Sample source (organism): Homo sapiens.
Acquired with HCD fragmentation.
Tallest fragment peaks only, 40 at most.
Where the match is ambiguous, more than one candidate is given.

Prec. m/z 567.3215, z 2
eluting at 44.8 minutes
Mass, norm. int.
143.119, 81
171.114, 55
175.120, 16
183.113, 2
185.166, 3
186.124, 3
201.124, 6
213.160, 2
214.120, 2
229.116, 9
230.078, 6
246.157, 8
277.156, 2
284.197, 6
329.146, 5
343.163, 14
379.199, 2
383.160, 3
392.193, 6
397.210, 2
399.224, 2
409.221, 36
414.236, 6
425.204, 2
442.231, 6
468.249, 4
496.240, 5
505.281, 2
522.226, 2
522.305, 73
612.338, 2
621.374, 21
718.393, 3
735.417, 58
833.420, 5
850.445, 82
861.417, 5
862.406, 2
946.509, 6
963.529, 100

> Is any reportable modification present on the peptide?
No, none to report.

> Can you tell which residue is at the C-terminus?
Arginine (R)

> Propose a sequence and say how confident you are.
1. AVLDNVLYAR, 0.99

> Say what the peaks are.
143.12 is a2 | 171.11 is b2 | 175.12 is y1 | 185.17 is internal VL-CO | 186.12 is internal NV-CO | 213.16 is internal VL | 214.12 is internal NV | 230.08 is internal DN | 246.16 is y2 | 277.16 is internal LY | 284.20 is b3 | 329.15 is internal DNV | 343.16 is internal LDN | 392.19 is y3-NH3 | 399.22 is b4 | 409.22 is y3 | 442.23 is internal VLDN | 496.24 is b5-NH3 | 505.28 is y4-NH3 | 522.31 is y4 | 612.34 is b6 | 621.37 is y5 | 718.39 is y6-NH3 | 735.42 is y6 | 833.42 is y7-NH3 | 850.45 is y7 | 946.51 is y8-NH3 | 963.53 is y8